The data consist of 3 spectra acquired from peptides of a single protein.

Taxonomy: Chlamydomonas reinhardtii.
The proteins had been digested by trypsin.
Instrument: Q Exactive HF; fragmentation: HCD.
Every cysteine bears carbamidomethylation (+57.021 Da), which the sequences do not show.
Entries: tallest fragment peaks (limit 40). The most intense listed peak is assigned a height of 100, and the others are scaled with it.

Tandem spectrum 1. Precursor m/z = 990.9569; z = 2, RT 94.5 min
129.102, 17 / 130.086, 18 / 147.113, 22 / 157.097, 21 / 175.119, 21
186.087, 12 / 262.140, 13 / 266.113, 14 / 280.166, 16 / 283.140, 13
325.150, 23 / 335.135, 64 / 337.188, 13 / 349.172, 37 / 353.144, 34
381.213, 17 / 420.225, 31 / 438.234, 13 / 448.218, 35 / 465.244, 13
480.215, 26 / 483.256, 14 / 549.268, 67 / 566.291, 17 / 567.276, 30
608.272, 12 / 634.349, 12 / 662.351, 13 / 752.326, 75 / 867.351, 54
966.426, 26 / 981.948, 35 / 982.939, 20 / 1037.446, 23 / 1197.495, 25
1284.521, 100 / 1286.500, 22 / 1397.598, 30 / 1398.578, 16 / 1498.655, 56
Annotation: {"y1-H2O+": 129.102, "y1-NH3+": 130.086, "y1+": 147.113, "b2+": 186.087, "y2+": 262.140, "b3-NH3+": 266.113, "b3+": 283.140, "y3+": 349.172, "b4-NH3+": 353.144, "b5-H2O+": 465.244, "y4+": 480.215, "b5+": 483.256, "b6-H2O+": 566.291, "b6-NH3+": 567.276, "y5+": 608.272, "y7+": 752.326, "y8+": 867.351, "y9+": 966.426, "prec-H2O++": 981.948, "y11+": 1197.495, "y12+": 1284.521, "y13+": 1397.598, "y14+": 1498.655}
Candidate: QGPSLTISCAVDGSQMSDK
P(correct): 0.99
Alternative assignments: n/a

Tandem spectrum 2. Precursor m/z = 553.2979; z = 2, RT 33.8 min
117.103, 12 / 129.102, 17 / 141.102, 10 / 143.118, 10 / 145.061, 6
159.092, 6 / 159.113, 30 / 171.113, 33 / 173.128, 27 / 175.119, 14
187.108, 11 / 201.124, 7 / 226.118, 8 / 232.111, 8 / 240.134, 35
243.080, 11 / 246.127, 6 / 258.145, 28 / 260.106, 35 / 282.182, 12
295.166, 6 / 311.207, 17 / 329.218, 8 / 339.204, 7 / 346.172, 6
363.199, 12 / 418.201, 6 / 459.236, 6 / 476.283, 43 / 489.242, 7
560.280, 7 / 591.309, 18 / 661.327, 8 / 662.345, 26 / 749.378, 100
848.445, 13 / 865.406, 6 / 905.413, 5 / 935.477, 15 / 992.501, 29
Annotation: {"a2+": 143.118, "int(GS)": 145.061, "int(SV-CO)": 159.113, "b2+": 171.113, "int(IS-CO)": 173.128, "y1+": 175.119, "int(SV)": 187.108, "int(IS)": 201.124, "b3-H2O+": 240.134, "b3+": 258.145, "b4-H2O+": 339.204, "y3-NH3+": 346.172, "y3+": 363.199, "y9-H2O++": 459.236, "y4+": 476.283, "y5+": 591.309, "y6+": 662.345, "y7+": 749.378, "y8+": 848.445, "y9+": 935.477, "y10+": 992.501}
Candidate: LGSVSADISTR
P(correct): 0.99
Alternative assignments: n/a
Likely interfering peptide: NKDTNTPLLTAAGEGR, charge 3, m/z 553.29; its peaks: y4+ 418.201, y5+ 489.242, y6+ 560.280, y7+ 661.327

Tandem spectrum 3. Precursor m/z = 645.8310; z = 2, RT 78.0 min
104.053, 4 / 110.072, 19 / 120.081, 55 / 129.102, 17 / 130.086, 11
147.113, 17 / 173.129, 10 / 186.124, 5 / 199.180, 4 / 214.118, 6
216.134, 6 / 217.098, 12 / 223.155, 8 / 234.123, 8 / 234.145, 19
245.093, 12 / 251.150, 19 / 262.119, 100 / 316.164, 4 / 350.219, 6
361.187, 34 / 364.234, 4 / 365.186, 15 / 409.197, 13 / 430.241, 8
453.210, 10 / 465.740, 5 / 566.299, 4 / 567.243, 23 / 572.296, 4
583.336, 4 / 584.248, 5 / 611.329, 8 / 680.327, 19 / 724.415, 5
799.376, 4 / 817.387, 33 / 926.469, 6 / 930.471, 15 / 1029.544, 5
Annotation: {"imm. M": 104.053, "imm. H": 110.072, "imm. F": 120.081, "y1-H2O+": 129.102, "y1-NH3+": 130.086, "y1+": 147.113, "int(NV-CO)": 186.124, "int(NV)": 214.118, "y2-H2O+": 216.134, "int(IH-CO)": 223.155, "a2+": 234.123, "y2+": 234.145, "b2-NH3+": 245.093, "int(IH)": 251.150, "b2+": 262.119, "int(VIH)": 350.219, "b3+": 361.187, "int(IHI)": 364.234, "y3+": 365.186, "y7++": 409.197, "int(HISD)": 453.210, "y8++": 465.740, "y5+": 567.243, "y10++": 572.296, "a5+": 583.336, "b5+": 611.329, "y6+": 680.327, "b6+": 724.415, "y7-H2O+": 799.376, "y7+": 817.387, "b8+": 926.469, "y8+": 930.471, "y9+": 1029.544}
Candidate: FNVIHISDMSK
P(correct): 0.99
Alternative assignments: n/a

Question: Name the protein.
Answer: UspA domain-containing protein (CHLRE_03g211521v5, A0A2K3DZW6).

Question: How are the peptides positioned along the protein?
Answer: QGPSLTISCAVDGSQMSDK (40-58), FNVIHISDMSK (75-85), LGSVSADISTR (288-298).

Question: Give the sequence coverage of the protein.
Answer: The peptides include 41 of the 335 residues of the protein (12%).